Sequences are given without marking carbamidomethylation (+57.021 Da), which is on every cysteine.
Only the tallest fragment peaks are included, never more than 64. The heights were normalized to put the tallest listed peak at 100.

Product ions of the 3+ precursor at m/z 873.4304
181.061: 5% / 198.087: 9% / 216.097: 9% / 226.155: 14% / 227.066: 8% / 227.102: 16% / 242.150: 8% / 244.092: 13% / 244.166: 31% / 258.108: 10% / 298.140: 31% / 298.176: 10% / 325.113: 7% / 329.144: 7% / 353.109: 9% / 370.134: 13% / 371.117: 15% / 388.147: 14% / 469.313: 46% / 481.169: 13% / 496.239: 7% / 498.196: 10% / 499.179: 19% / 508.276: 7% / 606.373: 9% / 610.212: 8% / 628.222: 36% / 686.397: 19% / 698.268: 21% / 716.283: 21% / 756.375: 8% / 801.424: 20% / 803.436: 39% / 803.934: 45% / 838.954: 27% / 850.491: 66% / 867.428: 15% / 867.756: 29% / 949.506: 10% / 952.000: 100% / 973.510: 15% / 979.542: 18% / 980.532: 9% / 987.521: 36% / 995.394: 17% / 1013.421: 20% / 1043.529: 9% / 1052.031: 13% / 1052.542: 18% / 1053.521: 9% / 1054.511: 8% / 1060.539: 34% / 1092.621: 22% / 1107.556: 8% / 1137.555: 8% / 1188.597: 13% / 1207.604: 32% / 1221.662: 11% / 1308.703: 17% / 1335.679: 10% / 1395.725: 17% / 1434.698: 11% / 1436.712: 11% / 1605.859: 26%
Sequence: QDGSQEAPEAPLSSELEPFHPKPK
Conf.: 99%
Monoisotopic mass: 2617.2660 Da; Error: +1.3 ppm; Matched intensity: 73%; Bonds covered: 16 of 23; Measured neutral mass: 2617.269 Da; Residues the ladder does not order: Q1-D2, G3-S4, P8-E9, P11-L12, P18-F19, P21-K22, P23-K24
Fragment matches: 216.097 -> a2; 226.155 -> y2-H2O; 227.066 -> b2-NH3; 227.102 -> internal PE; 244.092 -> b2; 244.166 -> y2; 258.108 -> internal QE; 298.140 -> internal EAP; 298.176 -> internal PLS; 329.144 -> internal QEA; 370.134 -> b4-H2O; 371.117 -> b4-NH3; 388.147 -> b4; 469.313 -> y4; 498.196 -> b5-H2O; 499.179 -> b5-NH3; 508.276 -> internal PEAPL; 606.373 -> y5; 628.222 -> b6-NH3; 698.268 -> b7-H2O; 716.283 -> b7; 803.436 -> y14²⁺; 803.934 -> y14²⁺ M+1; 838.954 -> y15²⁺; 850.491 -> y7; 867.428 -> p-H2O³⁺; 867.756 -> p-NH3³⁺; 952.000 -> y17²⁺; 979.542 -> y8; 987.521 -> y18²⁺; 1013.421 -> b10; 1043.529 -> y19-NH3²⁺; 1052.031 -> y19²⁺; 1092.621 -> y9; 1107.556 -> y20-NH3²⁺; 1221.662 -> y10; 1308.703 -> y11; 1395.725 -> y12; 1605.859 -> y14

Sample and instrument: The analysed material came from Homo sapiens. Experimental condition: method: label-free. Protein digestion was performed with trypsin. Tandem mass spectra were obtained by HCD.